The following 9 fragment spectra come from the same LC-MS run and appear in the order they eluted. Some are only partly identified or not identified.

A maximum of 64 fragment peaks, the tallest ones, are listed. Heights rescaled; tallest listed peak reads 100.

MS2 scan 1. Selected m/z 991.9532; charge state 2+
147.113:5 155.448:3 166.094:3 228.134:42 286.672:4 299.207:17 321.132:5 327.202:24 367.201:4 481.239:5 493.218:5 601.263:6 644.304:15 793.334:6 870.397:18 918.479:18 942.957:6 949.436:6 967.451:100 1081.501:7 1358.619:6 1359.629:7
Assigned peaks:
147.113	y1
367.201	y3
481.239	y4
644.304	y5
870.397	y7
967.451	y8
1081.501	y9
228.134	b3
327.202	b4
949.436	y8-H2O
601.263	y10-NH3++
1358.619	y12-H3PO4
918.479	b10-H3PO4
299.207	a4
942.957	parent-H3PO4++
1359.629	y12-H3PO4 iso1
Proposed peptide: GGIVVTAS(ph)HNPPEYNGYK
Assignment confidence: fair, 75%
Alternatives: GGIVVT(ph)ASHNPPEYNGYK - speculative, 25%
The doubt is over which residue is modified.
Organism: Bacillus subtilis

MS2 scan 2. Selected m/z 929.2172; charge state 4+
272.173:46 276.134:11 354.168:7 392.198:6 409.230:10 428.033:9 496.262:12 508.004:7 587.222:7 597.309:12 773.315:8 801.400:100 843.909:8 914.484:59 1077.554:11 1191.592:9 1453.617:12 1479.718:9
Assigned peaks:
272.173	y2
409.230	y3
496.262	y4
597.309	y5
801.400	y7
914.484	y8
1077.554	y9
1191.592	y10
1479.718	y13
392.198	y3-NH3
354.168	b3-NH3
773.315	b7-NH3
Proposed peptide: QLESM(ox)QGPSVTVNHQKVIQLSSNNYLGFTSHPR with an M+1 precursor
Assignment confidence: tentative, 40%
Alternatives: QLESM(ox)QGPSVTVN(deam)HQKVIQLSSNNYLGFTSHPR - speculative, 15%; QLESM(ox)QGPSVTVNHQKVIQLSSN(deam)NYLGFTSHPR - speculative, 10%; Q(deam)LESM(ox)QGPSVTVNHQKVIQLSSNNYLGFTSHPR - speculative, 10%
Deamidation and a 13C precursor both add about 1 Da.

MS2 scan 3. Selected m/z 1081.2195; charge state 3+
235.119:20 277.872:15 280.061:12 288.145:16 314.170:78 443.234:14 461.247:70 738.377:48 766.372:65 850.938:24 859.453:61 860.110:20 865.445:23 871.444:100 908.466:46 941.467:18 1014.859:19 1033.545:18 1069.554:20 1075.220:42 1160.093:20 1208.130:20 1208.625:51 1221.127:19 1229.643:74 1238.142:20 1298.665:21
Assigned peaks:
461.247	y4
941.467	y8
859.453	y14++
1238.142	y21++
314.170	b3
766.372	b7
1033.545	b10
443.234	y4-H2O
850.938	y14-NH3++
908.466	y15-NH3++
1229.643	y21-NH3++
738.377	a7
1075.220	parent-NH3+++
235.119	HP internal
Proposed peptide: AELLSDHPAVVFEDRTLSYRTLHEQSAR with an M+1 precursor
Assignment confidence: tentative, 60%

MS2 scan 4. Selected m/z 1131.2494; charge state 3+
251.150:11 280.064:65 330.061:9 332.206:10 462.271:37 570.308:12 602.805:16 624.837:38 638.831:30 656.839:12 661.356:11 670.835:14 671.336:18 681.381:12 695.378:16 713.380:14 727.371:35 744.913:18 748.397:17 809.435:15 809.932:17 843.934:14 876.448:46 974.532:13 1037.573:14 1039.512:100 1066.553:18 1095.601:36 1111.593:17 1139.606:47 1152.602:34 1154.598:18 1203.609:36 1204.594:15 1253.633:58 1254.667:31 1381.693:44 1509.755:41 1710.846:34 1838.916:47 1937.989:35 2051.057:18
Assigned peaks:
661.356	y6
748.397	y7
876.448	y8
1039.512	y9
1152.602	y10
1253.633	y11
1381.693	y12
1509.755	y13
1838.916	y16
1937.989	y17
2051.057	y18
1066.553	b9
1203.609	b10
670.835	b11++
727.371	b12++
1154.598	y20-NH3++
1139.606	b10-CH4SO
251.150	HL internal
671.336	b11++ iso1
Proposed peptide: GVM(ox)IEHRQVHHLVESLQQTIYQSGSQTLR with an M+1 precursor
Assignment confidence: good, 90%
Molecular formula: C145H236N46O46S
Intensity explained: 57%
Organism: Bacillus subtilis

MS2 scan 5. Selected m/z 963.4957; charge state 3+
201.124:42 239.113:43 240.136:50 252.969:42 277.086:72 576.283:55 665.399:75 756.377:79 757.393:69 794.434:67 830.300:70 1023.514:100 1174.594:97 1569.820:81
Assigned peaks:
665.399	y5
794.434	y6
1174.594	y9
239.113	b2
756.377	b6
Proposed peptide: THVRFDYSKALTFFNEHELTYLR with an M+1 precursor
Assignment confidence: tentative, 60%

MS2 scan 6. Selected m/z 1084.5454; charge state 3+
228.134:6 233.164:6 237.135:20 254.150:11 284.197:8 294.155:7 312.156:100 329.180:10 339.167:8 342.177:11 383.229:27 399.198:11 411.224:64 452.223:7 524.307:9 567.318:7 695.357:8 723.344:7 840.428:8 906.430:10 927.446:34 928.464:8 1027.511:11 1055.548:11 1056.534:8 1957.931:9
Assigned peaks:
342.177	y3
399.198	y4
840.428	y8
927.446	y9
1055.548	y10
254.150	b3
567.318	b6
312.156	y6-NH3++
228.134	IN internal
237.135	VH internal
294.155	GHV internal
329.180	INT internal
411.224	VPVD internal
452.223	NTVH internal
524.307	PVDVI internal
Proposed peptide: GVPVDVINTVHYGTC(cam)NGAEVLKSAEQLGHVS with an M+1 precursor
Assignment confidence: tentative, 40%
Alternatives: GVPVDVINTVHYGTC(cam)N(deam)GAEVLKSAEQLGHVS - speculative, 15%
Deamidation and a 13C precursor both add about 1 Da.

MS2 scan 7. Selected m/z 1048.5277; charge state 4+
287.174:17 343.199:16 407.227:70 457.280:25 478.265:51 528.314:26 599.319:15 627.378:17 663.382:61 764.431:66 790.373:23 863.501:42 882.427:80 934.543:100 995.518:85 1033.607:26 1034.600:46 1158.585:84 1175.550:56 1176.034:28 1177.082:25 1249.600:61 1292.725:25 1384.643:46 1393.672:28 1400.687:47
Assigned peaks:
407.227	y3
478.265	y4
663.382	y6
764.431	y7
863.501	y8
934.543	y9
1033.607	y10
1292.725	y13
599.319	b5
882.427	b8
995.518	b9
1158.585	b10
1400.687	b12
1175.550	b20++
1384.643	b24-NH3++
287.174	TGK internal
343.199	TAVA internal
Proposed peptide: DDLVRPADLYLEGSDQYRGWFNSSLSTAVAVTGKAPYK with an M+1 precursor
Assignment confidence: fair, 80%
Alternatives: DDLVRPADLYLEGSDQYRGWFN(deam)SSLSTAVAVTGKAPYK - speculative, 5%
Deamidation and a 13C precursor both add about 1 Da.
Organism: Bacillus subtilis

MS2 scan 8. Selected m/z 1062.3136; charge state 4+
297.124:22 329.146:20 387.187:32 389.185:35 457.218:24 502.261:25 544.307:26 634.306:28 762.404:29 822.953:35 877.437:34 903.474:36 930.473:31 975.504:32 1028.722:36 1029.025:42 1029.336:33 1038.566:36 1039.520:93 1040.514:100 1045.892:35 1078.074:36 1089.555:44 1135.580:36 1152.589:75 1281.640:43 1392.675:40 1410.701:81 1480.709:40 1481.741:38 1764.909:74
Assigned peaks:
634.306	y5
762.404	y6
1039.520	y8
1152.589	y9
1281.640	y10
1480.709	y12
389.185	b3
387.187	y3-H2O
1135.580	y9-NH3
1392.675	y11-NH3
329.146	AQE internal
457.218	HGVY internal
1040.514	y8 iso1
Proposed peptide: LM(ox)QSGEIINLILRDEAIHGVYVGLLAQEIYNKQTEEK with an M+2 precursor
Assignment confidence: tentative, 50%
Alternatives: LM(ox)QSGEIIN(deam)LILRDEAIHGVYVGLLAQEIYNKQTEEK with an M+1 precursor - speculative, 5%
Deamidation and a 13C precursor both add about 1 Da.

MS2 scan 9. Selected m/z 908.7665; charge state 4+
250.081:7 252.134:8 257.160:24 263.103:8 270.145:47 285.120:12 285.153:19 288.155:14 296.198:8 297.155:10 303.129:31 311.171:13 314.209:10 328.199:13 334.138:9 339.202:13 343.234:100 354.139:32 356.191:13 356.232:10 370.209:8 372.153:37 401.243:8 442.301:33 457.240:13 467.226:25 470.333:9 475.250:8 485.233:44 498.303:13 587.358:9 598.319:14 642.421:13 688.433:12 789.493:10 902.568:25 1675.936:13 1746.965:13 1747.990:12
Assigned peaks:
343.234	y3
442.301	y4
642.421	y6
789.493	y7
902.568	y8
1675.936	y16
1746.965	y17
303.129	b3
285.120	b3-H2O
372.153	b4-H2O
485.233	b5-H2O
598.319	b6-H2O
270.145	SSI-H2O internal
285.153	GGGL internal
288.155	SSI internal
296.198	VPV internal
314.209	SII internal
Proposed peptide: SQSSIIVVGGGLAGLMATIKAAESGMAVKLFSIVPVK with an M+2 precursor
Assignment confidence: tentative, 60%

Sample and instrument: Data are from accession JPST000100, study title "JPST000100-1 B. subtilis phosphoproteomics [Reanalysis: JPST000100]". Sampled organism(s): Bacillus subtilis. Conditions of this sample: extract: phosphopeptide enrichment. Enzyme used for proteolysis: trypsin. Acquisition was done on TripleTOF 5600.